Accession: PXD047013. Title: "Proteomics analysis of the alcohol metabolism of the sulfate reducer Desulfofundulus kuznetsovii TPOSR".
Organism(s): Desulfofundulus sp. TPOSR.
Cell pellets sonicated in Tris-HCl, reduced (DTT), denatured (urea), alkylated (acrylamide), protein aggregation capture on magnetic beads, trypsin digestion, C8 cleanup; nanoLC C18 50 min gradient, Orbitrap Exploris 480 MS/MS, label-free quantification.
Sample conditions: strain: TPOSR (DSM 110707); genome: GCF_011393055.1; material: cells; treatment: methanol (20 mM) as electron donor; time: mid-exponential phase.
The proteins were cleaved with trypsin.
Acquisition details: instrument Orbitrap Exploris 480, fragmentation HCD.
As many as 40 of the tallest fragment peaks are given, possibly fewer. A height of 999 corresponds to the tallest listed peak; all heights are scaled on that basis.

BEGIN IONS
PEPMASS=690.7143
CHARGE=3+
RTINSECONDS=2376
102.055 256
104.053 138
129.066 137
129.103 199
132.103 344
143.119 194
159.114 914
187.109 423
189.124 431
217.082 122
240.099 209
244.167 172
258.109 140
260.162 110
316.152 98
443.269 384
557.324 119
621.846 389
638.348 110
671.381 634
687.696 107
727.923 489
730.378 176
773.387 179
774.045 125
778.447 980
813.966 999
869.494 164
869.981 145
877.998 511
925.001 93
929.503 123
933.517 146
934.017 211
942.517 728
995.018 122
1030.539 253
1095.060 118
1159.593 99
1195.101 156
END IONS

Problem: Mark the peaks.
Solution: 102.055 is immonium E, 159.114 is a2, 187.109 is b2, 240.099 is internal-EQ-18, 258.109 is internal-EQ, 316.152 is b3, 443.269 is y8^2+, 557.324 is y10^2+, 621.846 is y11^2+, 671.381 is y12^2+, 727.923 is y13^2+, 778.447 is y14^2+, 813.966 is y15^2+, 877.998 is y16^2+, 933.517 is y17-18^2+, 934.017 is y17-18^2+ 13C, 942.517 is y17^2+

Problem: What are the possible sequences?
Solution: {"SVEQATLVEIDERVIAAAR": "99%"}

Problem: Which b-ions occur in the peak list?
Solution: b2 and b3.

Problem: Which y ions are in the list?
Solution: y8, y10, y11, y12, y13, y14, y15, y16 and y17.